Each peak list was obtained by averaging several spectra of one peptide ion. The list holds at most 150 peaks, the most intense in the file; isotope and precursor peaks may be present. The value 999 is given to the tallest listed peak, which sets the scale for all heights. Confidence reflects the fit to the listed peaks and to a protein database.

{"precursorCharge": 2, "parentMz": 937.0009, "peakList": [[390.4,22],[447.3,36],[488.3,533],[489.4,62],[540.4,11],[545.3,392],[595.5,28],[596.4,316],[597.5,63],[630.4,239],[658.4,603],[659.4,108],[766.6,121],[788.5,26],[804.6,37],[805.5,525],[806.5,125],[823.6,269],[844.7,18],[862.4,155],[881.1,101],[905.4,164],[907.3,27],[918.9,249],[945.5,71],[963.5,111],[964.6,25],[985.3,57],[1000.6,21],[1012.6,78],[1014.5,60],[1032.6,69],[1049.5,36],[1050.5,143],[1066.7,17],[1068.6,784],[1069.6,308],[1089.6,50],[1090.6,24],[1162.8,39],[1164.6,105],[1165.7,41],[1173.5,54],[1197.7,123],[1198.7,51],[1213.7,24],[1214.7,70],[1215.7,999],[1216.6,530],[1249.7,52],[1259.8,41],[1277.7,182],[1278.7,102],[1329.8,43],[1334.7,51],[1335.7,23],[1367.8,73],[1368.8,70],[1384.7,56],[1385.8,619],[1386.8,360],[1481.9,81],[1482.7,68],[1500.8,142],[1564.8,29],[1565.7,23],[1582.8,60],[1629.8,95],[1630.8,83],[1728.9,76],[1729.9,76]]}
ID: (itraq4)-VEDGIFGTSGGIGFTK(itraq4) (almost certain, 99%)
Mods: an iTRAQ 4-plex tag on the N-terminus and an iTRAQ 4-plex tag on K16 | Theoretical neutral mass: 1871.9873 Da | Matched intensity: 83% | Backbone bonds with an ion: 15 of 15 | Protein: Photosystem II 22 kDa protein, chloroplastic (PSBS, Q9XF91) | Residues: 72-87 | Stretches of unproven order: none
Ion assignments: 1215.7 -> y11 | 1068.6 -> y10 | 1385.8 -> y13 | 658.4 -> b5 | 488.3 -> b3 | 1216.6 -> y11 M+1 | 805.5 -> b6 | 545.3 -> b4 | 1386.8 -> y13 M+1 | 596.4 -> y4 | 1069.6 -> y10 M+1 | 823.6 -> y7 | 630.4 -> a5 | 1277.7 -> b12 | 862.4 -> b7 | 1050.5 -> b9 | 1500.8 -> y14 | 1197.7 -> y11-H2O | 766.6 -> y6 | 963.5 -> b8 | 659.4 -> b5 M+1 | 1164.6 -> b11 | 1278.7 -> b12 M+1 | 1629.8 -> y15 | 1630.8 -> y15 M+1 | 1481.9 -> b14 | 1367.8 -> y13-H2O | 945.5 -> b8-H2O | 1032.6 -> b9-H2O | 597.5 -> y4 M+1 | 489.4 -> b3 M+1 | 1582.8 -> b15 | 1249.7 -> a12 | 1334.7 -> b13 | 1089.6 -> b10-H2O | 1165.7 -> b11 M+1 | 1259.8 -> b12-H2O | 1564.8 -> b15-H2O | 964.6 -> b8 M+1 | 1090.6 -> b10-H2O M+1 | 1565.7 -> b15-H2O M+1 | 1335.7 -> b13 M+1

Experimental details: Material from Arabidopsis thaliana was analysed. Frag. method: CID. MS2 resolution: low (0.5 m/z tolerance).